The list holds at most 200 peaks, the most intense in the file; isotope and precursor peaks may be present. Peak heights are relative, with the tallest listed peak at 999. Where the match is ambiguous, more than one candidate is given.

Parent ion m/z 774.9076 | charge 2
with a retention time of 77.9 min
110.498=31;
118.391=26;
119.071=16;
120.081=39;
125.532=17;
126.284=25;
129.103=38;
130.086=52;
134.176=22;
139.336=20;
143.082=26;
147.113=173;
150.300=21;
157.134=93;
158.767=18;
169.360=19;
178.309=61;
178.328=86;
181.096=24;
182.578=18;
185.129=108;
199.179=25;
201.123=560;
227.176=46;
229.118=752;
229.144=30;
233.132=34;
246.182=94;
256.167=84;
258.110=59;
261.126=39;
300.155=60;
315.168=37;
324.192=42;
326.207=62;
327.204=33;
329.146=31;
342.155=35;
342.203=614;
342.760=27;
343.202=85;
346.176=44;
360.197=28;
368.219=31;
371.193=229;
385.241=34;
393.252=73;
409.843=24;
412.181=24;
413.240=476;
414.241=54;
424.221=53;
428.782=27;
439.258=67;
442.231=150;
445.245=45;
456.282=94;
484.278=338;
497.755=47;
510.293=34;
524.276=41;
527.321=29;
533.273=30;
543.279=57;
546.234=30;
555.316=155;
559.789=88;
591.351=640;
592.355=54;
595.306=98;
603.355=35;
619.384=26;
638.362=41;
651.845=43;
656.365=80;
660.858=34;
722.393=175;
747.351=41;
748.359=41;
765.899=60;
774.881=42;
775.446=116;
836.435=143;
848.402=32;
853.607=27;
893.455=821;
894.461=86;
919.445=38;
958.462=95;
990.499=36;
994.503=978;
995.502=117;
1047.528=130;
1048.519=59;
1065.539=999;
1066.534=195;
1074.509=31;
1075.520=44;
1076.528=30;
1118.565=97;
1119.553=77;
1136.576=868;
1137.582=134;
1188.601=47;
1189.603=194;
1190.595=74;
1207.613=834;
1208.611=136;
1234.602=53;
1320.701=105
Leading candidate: DIIAAATGNMPTFVK (0.99)
Chemical formula: C69H113N17O21S
Precursor error: -0.7 ppm
Explained intensity: 82%
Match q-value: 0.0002
Protein: BY PROTMAP: gi|647401808|emb|CDR48163.1| RHTO0S16e02608g1_1 [Rhodosporidium toruloides] (FGENESH: predicted gene_2.224, A0A0K3C686)
Observed mass: 1547.801 Da
Residues the ladder does not order: D1-I2, P11-T12
Ion assignments:
| m/z | ion |
|---|---|
| 120.081 | immonium F |
| 129.103 | y1-18 |
| 130.086 | y1-17 |
| 143.082 | int. AA |
| 147.113 | y1 |
| 157.134 | int. IA-28 |
| 185.129 | int. IA |
| 199.179 | int. II-28 |
| 201.123 | a2 |
| 227.176 | int. II |
| 229.118 | b2 |
| 246.182 | y2 |
| 256.167 | int. IAA |
| 315.168 | int. AAAT |
| 324.192 | b3-18 |
| 327.204 | int. IAAA |
| 342.203 | b3 |
| 346.176 | int. PTF |
| 393.252 | y3 |
| 413.240 | b4 |
| 414.241 | b4 iso1 |
| 445.245 | int. PTFV |
| 456.282 | a5 |
| 484.278 | b5 |
| 497.755 | y9^2 |
| 527.321 | a6 |
| 533.273 | y10^2 |
| 555.316 | b6 |
| 559.789 | y11-18^2 |
| 591.351 | y5 |
| 592.355 | y5 iso1 |
| 595.306 | y12-18^2 |
| 651.845 | y13-18^2 |
| 656.365 | b7 |
| 660.858 | y13^2 |
| 722.393 | y6 |
| 765.899 | p-18^2 |
| 836.435 | y7 |
| 893.455 | y8 |
| 894.461 | y8 iso1 |
| 958.462 | b10 |
| 994.503 | y9 |
| 995.502 | y9 iso1 |
| 1047.528 | y10-18 |
| 1048.519 | y10-17 |
| 1065.539 | y10 |
| 1066.534 | y10 iso1 |
| 1118.565 | y11-18 |
| 1119.553 | y11-17 |
| 1136.576 | y11 |
| 1137.582 | y11 iso1 |
| 1189.603 | y12-18 |
| 1207.613 | y12 |
| 1208.611 | y12 iso1 |
| 1320.701 | y13 |

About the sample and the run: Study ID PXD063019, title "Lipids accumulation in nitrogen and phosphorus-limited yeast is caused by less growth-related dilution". Species listed for the study: Yarrowia lipolytica and Rhodotorula toruloides. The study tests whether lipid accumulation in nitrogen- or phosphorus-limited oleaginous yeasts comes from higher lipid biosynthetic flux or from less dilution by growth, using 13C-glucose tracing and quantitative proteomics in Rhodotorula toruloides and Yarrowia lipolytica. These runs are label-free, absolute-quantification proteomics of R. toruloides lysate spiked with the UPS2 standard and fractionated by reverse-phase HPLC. The sample: strain: IFO0880; material: cells; method: label-free data-dependent acquisition, Orbitrap Fusion Lumos. Cleavage enzyme: trypsin. Which fragmentation method? HCD.